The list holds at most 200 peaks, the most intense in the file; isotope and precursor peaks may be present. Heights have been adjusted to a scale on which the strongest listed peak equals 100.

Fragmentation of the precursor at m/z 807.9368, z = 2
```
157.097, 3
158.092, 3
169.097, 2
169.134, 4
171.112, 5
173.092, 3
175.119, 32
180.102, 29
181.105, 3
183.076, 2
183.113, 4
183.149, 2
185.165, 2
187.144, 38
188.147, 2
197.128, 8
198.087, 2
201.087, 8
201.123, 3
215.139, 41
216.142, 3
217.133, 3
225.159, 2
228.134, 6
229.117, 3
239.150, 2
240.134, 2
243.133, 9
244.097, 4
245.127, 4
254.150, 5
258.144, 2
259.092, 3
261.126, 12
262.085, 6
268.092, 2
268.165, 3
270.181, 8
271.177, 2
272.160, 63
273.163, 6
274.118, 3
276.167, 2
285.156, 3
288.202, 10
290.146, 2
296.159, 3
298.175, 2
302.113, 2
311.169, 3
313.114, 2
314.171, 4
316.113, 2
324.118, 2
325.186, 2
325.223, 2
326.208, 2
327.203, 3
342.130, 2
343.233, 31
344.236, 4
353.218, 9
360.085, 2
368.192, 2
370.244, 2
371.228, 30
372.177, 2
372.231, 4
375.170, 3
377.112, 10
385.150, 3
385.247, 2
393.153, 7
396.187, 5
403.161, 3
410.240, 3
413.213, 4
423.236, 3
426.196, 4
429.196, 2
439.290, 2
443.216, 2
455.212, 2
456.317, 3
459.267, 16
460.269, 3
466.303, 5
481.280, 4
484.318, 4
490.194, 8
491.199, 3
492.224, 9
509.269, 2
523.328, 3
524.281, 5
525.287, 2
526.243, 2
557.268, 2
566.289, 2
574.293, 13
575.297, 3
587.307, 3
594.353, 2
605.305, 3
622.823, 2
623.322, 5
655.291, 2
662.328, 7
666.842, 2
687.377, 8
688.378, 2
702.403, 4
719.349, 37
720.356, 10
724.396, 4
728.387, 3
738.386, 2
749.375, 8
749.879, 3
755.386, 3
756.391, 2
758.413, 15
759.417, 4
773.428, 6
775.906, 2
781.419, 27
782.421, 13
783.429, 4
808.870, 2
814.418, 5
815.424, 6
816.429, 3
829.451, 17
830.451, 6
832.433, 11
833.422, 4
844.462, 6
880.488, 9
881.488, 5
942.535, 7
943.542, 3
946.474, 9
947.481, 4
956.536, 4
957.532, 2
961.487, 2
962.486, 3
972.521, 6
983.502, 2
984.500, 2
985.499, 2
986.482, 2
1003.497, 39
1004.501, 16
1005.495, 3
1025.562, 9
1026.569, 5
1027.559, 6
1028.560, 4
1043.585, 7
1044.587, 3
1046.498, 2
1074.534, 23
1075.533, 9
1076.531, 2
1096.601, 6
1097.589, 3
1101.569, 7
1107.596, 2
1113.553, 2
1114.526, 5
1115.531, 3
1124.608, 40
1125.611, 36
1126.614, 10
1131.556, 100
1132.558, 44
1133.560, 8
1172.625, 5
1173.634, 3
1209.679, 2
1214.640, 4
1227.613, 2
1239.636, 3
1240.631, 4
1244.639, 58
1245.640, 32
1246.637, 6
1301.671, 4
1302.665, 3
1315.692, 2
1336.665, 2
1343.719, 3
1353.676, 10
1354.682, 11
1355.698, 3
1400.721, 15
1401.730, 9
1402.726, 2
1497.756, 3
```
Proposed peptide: VPVTC[Carbamidomethyl]AVSPGYIVPR
Confidence: 0.45
Ion assignments: b11 = 1131.56; b12 = 1244.64; b11 13C = 1132.56; b12 13C = 1245.64; y1 = 175.12; y13-H2O = 1400.72; y14(2+) = 758.41; y13-H2O 13C = 1401.73; y6-NH3 = 687.38; b2 = 197.13; b11 13C2 = 1133.56; b12 13C2 = 1246.64; b8 = 814.42; a2 = 169.13; y12-H2O = 1301.67; y4 = 484.32; y1-NH3 = 158.09; y12-H2O 13C = 1302.67; b13 = 1343.72; internal-AVS-H2O = 240.13; internal-PVT = 298.18; b11-H2O = 1113.55; internal-AVS = 258.14; y6-NH3 13C = 688.38; y13-H2O 13C2 = 1402.73; b5 = 557.27

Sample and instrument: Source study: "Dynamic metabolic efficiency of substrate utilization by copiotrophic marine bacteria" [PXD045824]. The study's record names Alteromonas macleodii and Ruegeria pomeroyi DSS-3. The sample: strain: DSS-3; material: cells; medium: acetate. Enzyme: trypsin. Analysis was carried out on Orbitrap Fusion.